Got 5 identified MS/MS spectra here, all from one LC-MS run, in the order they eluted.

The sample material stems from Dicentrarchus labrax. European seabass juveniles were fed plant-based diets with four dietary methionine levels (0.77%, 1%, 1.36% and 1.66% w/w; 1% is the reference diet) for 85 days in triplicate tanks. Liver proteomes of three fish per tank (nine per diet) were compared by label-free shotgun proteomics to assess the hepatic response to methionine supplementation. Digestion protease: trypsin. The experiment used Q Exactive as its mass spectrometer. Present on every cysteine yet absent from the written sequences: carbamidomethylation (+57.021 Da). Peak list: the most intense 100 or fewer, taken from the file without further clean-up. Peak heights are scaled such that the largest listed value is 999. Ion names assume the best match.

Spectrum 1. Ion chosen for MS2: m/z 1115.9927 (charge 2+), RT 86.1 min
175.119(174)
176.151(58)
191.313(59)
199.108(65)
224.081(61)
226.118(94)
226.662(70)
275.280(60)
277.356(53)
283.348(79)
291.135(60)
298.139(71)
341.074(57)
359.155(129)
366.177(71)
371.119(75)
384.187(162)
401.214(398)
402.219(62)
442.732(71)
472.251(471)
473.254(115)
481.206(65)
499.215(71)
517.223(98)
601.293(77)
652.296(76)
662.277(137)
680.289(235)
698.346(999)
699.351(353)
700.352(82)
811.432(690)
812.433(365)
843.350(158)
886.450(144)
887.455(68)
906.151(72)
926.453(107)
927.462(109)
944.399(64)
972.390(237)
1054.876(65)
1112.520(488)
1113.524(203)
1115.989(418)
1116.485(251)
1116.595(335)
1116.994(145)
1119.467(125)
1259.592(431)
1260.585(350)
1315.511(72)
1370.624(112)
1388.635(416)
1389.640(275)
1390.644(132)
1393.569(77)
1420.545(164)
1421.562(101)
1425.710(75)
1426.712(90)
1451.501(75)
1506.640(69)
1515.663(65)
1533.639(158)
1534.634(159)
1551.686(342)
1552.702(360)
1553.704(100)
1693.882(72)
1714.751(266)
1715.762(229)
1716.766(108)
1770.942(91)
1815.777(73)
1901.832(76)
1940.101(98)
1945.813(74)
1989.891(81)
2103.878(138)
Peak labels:
175.119,y1 +R
401.214,y3 +PE
472.251,y4 +A
601.293,y5 +E
698.346,y6 +P
811.432,y7 +I
926.453,y8 +D
1112.520,y10 +GE
1259.592,y11 +F
1388.635,y12 +E
1551.686,y13 +Y
1714.751,y14 +Y
359.155,b3 +KDD
517.223,b5 +GT
680.289,b6 +Y
843.350,b7 +Y
972.390,b8 +E
1119.467,b9 +F
1420.545,b12 +GED
1533.639,b13 +I
384.187,y3-NH3
1370.624,y12-H2O
226.118,b2-H2O
499.215,b5-H2O
662.277,b6-H2O
652.296,a6
944.399,a8
1115.989,precursor 2+
298.139,internal-PEA
402.219,y3 13C
473.254,y4 13C
699.351,y6 13C
700.352,y6 13C2
812.433,y7 13C
927.462,y8 13C
1113.524,y10 13C
1116.485,precursor 2+ 13C
1116.994,precursor 2+ 13C2
1260.585,y11 13C
1389.640,y12 13C
1390.644,y12 13C2
1534.634,b13 13C
1552.702,y13 13C
1553.704,y13 13C2
1715.762,y14 13C
1716.766,y14 13C2
Best hit: KDDGTYYEFGEDIPEAPER [very strong]
PTMs: none
Elemental formula: C98H139N23O37
Monoisotopic mass: 2229.9702 Da
Protein: Asparagine--tRNA ligase, cytoplasmic (nars1, A0A8C4DRE7)
Neutral mass: 2229.971 Da
Residues the ladder does not order: K1-D3, G4-T5, G10-E11, P17-E18

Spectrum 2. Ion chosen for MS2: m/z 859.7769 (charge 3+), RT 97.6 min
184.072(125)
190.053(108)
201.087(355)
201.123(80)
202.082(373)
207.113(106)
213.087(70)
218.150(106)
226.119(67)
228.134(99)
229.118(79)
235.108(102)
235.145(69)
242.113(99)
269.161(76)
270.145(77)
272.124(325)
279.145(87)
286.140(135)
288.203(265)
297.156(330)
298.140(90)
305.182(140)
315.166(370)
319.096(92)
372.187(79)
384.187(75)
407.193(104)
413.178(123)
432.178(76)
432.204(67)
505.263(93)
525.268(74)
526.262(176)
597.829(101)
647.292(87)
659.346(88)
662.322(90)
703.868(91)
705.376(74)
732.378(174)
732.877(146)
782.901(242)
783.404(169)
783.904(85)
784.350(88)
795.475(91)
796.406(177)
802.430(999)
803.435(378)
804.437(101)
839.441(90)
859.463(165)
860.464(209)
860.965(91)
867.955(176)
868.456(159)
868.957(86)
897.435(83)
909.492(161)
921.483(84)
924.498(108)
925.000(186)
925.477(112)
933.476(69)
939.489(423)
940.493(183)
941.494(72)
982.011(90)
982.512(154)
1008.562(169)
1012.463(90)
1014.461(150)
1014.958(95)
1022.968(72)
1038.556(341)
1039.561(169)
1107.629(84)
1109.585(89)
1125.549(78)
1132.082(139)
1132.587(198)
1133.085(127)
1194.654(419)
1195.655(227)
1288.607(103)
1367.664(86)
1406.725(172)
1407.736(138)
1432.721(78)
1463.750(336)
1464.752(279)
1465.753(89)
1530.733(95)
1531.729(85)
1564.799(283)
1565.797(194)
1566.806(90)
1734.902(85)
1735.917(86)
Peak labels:
218.150,y2 +AK
305.182,y3 +S
505.263,y5 +AE
705.376,y7 +SL
802.430,y8 +P
939.489,y9 +H
1038.556,y10 +V
1194.654,y12 +GV
597.829,y12 2+
1406.725,y14 +PD
703.868,y14 2+
1463.750,y15 +G
732.378,y15 2+
1564.799,y16 +T
782.901,y16 2+
839.441,y17 2+ +L
1734.902,y18 +G
867.955,y18 2+
924.498,y19 2+ +L
982.011,y20 2+ +D
1132.082,y24 2+
202.082,b2 +NS
315.166,b3 +L
372.187,b4 +G
201.123,y2-NH3
921.483,y9-H2O
184.072,b2-H2O
297.156,b3-H2O
298.140,b3-NH3
201.087,internal-AE
213.087,internal-PD
228.134,internal-LGG
229.118,internal-DL
272.124,internal-DGV
286.140,internal-DLG
732.877,y15 2+ 13C
783.404,y16 2+ 13C
783.904,y16 2+ 13C2
803.435,y8 13C
804.437,y8 13C2
868.456,y18 2+ 13C
868.957,y18 2+ 13C2
925.000,y19 2+ 13C
940.493,y9 13C
941.494,y9 13C2
982.512,y20 2+ 13C
1039.561,y10 13C
1132.587,y24 2+ 13C
1133.085,y24 2+ 13C2
1195.655,y12 13C
1407.736,y14 13C
1464.752,y15 13C
1465.753,y15 13C2
1565.797,y16 13C
1566.806,y16 13C2
1735.917,y18 13C
Best hit: NSLGGSVDLGLTGPDGVVHPSLAESAK [very strong]
PTMs: none
Elemental formula: C110H181N31O40
Monoisotopic mass: 2576.3082 Da
Protein: Complex I assembly factor ACAD9, mitochondrial (acad9, A0A8C4E509)
Neutral mass: 2576.309 Da
Residues the ladder does not order: N1-S2, G5-V7, P14-D15, G16-V17, S21-L22, A23-E24, A26-K27

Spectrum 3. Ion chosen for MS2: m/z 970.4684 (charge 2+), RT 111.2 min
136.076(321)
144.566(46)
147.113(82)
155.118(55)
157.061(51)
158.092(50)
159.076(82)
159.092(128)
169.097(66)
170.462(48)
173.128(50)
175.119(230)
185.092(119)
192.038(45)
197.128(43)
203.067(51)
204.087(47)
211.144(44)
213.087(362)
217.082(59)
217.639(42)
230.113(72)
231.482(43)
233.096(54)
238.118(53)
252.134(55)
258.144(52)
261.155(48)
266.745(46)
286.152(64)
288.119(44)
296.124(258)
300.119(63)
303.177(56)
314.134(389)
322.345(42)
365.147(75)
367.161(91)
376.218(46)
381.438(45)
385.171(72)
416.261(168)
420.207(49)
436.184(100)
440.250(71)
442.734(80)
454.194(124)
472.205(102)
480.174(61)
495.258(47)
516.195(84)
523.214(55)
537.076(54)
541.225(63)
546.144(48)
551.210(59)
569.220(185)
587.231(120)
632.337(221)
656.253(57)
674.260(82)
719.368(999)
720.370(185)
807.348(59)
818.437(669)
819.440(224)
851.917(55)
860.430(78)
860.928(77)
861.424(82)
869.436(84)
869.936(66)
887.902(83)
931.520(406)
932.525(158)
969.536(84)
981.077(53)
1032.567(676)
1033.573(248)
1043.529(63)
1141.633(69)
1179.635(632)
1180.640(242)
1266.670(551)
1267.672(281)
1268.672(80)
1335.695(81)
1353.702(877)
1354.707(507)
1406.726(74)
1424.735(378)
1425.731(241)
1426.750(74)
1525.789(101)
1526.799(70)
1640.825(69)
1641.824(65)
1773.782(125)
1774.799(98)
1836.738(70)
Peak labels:
175.119,y1 +R
303.177,y2 +Q
416.261,y3 +L
632.337,y5 +SE
719.368,y6 +S
818.437,y7 +V
931.520,y8 +L
1032.567,y9 +T
1179.635,y10 +F
1266.670,y11 +S
1353.702,y12 +S
1424.735,y13 +A
1525.789,y14 +T
1640.825,y15 +D
869.436,y16 2+ +P
203.067,b2 +DS
300.119,b3 +P
516.195,b5 +DT
587.231,b6 +A
674.260,b7 +S
158.092,y1-NH3
286.152,y2-NH3
1335.695,y12-H2O
1406.726,y13-H2O
860.430,y16-H2O 2+
569.220,b6-H2O
656.253,b7-H2O
159.076,internal-AS
185.092,internal-SP
213.087,internal-PD
217.082,internal-DT
288.119,internal-DTA
296.124,internal-PDT-H2O
314.134,internal-PDT
385.171,internal-PDTA
472.205,internal-PDTAS
720.370,y6 13C
819.440,y7 13C
860.928,y16-H2O 2+ 13C
861.424,y16-H2O 2+ 13C2
869.936,y16 2+ 13C
932.525,y8 13C
1033.573,y9 13C
1180.640,y10 13C
1267.672,y11 13C
1268.672,y11 13C2
1354.707,y12 13C
1425.731,y13 13C
1526.799,y14 13C
1641.824,y15 13C
Best hit: DSPDTASSFTLVSSELQR [very strong]
PTMs: none
Elemental formula: C81H130N22O33
Monoisotopic mass: 1938.9171 Da
Neutral mass: 1938.922 Da
Residues the ladder does not order: D1-S2, S14-E15

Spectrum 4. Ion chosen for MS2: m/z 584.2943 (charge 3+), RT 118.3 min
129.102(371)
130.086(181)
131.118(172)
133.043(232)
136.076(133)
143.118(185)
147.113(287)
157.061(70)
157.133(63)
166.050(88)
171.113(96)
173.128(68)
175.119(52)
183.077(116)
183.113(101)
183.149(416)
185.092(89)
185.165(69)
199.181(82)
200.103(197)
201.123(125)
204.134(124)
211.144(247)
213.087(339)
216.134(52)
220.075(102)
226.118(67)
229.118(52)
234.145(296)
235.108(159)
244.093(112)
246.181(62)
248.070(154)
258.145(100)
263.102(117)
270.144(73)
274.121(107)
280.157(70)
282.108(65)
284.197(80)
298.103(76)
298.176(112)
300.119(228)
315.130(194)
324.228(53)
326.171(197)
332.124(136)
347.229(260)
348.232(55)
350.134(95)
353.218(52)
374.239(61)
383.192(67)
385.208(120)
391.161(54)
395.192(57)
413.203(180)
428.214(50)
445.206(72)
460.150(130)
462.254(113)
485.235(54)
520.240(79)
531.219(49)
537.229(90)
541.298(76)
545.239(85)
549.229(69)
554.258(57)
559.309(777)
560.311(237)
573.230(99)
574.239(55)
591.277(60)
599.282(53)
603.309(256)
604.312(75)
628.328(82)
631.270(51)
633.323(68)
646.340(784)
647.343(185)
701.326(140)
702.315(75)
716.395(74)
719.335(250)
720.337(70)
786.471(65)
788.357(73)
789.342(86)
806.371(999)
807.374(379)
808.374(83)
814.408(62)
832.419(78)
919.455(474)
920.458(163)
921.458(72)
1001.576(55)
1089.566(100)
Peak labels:
147.113,y1 +K
234.145,y2 +S
347.229,y3 +I
462.254,y4 +D
559.309,y5 +P
280.157,y5 2+
646.340,y6 +S
806.371,y7 +C
919.455,y8 +L
1089.566,y10 +GI
200.103,b2 +AQ
315.130,b3 +D
549.229,b5 +FS
719.335,b7 +LG
832.419,b8 +I
129.102,y1-H2O
130.086,y1-NH3
216.134,y2-H2O
541.298,y5-H2O
628.328,y6-H2O
788.357,y7-H2O
789.342,y7-NH3
183.077,b2-NH3
298.103,b3-NH3
531.219,b5-H2O
701.326,b7-H2O
702.315,b7-NH3
814.408,b8-H2O
143.118,internal-LG-CO
171.113,internal-LG
173.128,internal-SL-CO
183.113,internal-SL-H2O
185.092,internal-SP
201.123,internal-SL
213.087,internal-PD
220.075,internal-CS-CO
229.118,internal-DI
235.108,internal-FS
244.093,internal-QD
248.070,internal-CS
258.145,internal-SLG
263.102,internal-DF
274.121,internal-LC
282.108,internal-SPD-H2O
284.197,internal-LGI
300.119,internal-SPD
326.171,internal-PDI
332.124,internal-DFS-H2O
350.134,internal-DFS
391.161,internal-QDF
413.203,internal-SPDI
460.150,internal-CSPD
133.043,imm C(cam)
348.232,y3 13C
560.311,y5 13C
647.343,y6 13C
720.337,b7 13C
807.374,y7 13C
808.374,y7 13C2
920.458,y8 13C
921.458,y8 13C2
Best hit: AQDFSLGILCSPDISK [very strong]
PTMs: only the fixed ones
Elemental formula: C76H123N19O26S
Monoisotopic mass: 1749.8607 Da
Protein: Retinol dehydrogenase 1 (rdh1, A0A8C4IL34)
Neutral mass: 1749.861 Da
Residues the ladder does not order: A1-Q2, F4-S5

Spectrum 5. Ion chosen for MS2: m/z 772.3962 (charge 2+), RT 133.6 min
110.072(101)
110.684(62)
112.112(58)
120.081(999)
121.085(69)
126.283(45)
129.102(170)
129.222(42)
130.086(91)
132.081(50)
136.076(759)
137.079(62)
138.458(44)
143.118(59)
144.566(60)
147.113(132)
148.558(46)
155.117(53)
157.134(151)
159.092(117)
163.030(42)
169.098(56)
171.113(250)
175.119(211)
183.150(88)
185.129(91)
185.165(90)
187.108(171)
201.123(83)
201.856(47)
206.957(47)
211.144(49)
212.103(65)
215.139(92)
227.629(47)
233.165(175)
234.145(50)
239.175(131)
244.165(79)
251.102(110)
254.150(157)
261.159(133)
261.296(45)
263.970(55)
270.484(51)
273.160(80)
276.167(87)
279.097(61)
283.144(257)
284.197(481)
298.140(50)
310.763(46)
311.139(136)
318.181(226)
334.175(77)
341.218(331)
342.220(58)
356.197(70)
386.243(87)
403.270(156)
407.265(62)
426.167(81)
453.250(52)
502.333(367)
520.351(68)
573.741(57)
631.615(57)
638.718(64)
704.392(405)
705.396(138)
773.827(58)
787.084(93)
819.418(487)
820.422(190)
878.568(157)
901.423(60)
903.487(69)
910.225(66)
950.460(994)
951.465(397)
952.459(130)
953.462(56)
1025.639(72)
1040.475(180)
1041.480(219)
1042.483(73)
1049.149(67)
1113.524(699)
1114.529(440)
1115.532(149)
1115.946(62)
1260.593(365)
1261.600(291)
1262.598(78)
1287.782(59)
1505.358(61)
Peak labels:
175.119,y1 +R
276.167,y2 +T
502.333,y4 +LI
704.392,y6 +SD
819.418,y7 +D
950.460,y8 +M
1113.524,y9 +Y
1260.593,y10 +F
171.113,b2 +IG
284.197,b3 +L
143.118,a2
215.139,internal-IT
233.165,internal-LF-CO
261.159,internal-LF
283.144,internal-FY-CO
311.139,internal-FY
318.181,internal-GLF
120.081,imm F
136.076,imm Y
121.085,imm F 13C
137.079,imm Y 13C
705.396,y6 13C
820.422,y7 13C
951.465,y8 13C
1114.529,y9 13C
1115.532,y9 13C2
1261.600,y10 13C
1262.598,y10 13C2
Best hit: IGLFYMDSDLITR [very strong]
PTMs: none
Elemental formula: C70H110N16O21S
Monoisotopic mass: 1542.7752 Da
Neutral mass: 1542.778 Da
Residues the ladder does not order: I1-G2, S8-D9